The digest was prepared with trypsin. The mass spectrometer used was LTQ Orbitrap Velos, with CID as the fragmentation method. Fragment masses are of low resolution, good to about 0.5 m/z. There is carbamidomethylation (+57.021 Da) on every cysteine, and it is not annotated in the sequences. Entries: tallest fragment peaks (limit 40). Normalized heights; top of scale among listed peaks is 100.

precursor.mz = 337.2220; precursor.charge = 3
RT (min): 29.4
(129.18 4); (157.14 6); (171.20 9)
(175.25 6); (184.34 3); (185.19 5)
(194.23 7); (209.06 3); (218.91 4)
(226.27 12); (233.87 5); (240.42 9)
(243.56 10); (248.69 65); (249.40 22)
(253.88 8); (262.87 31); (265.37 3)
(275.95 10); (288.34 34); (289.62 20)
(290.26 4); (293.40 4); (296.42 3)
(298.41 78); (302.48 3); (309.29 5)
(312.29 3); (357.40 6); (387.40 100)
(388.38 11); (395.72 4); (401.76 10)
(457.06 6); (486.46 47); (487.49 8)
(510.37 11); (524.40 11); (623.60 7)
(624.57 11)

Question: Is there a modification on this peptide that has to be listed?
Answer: Nope.

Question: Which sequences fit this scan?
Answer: PKNALVVLR
How sure: 99%

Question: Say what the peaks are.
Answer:
* 175.25 = y1
* 194.23 = y3(2+)
* 226.27 = b2
* 262.87 = b5(2+)
* 288.34 = y2
* 387.40 = y3
* 388.38 = y3 13C
* 457.06 = y8(2+)
* 486.46 = y4
* 487.49 = y4 13C
* 524.40 = b5
* 623.60 = b6

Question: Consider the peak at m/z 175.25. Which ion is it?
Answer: The peak at m/z 175.25 is y1: the last residue (R), charge 1+.

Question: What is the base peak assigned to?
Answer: m/z 387.40, ion y3, the last 3 residues (VLR), charge 1+.